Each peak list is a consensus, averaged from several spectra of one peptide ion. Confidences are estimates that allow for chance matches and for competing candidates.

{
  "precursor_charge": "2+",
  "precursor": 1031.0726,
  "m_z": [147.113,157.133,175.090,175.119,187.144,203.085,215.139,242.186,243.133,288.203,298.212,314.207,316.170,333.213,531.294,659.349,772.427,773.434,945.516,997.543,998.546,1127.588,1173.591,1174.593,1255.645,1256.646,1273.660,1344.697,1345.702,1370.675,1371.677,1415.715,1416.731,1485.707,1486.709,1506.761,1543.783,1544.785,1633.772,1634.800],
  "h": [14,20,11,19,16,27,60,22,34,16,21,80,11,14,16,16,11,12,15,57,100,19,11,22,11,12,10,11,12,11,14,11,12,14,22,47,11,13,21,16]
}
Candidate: TIVIKPSEFTPNNAIAFAK
Certainty: probable
Modified residues: none
Theoretical neutral mass: 2060.1306 Da
Matched intensity: 28%
Cleavages seen: 5 of 18
Taxon: Escherichia coli
Peaks accounted for: 314.207 b3, 215.139 b2, 1506.761 y14, 242.186 internal IK, 187.144 a2, 945.516 y9, 147.113 y1

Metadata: The sample was taken from Escherichia coli. The peptide ions were fragmented by HCD.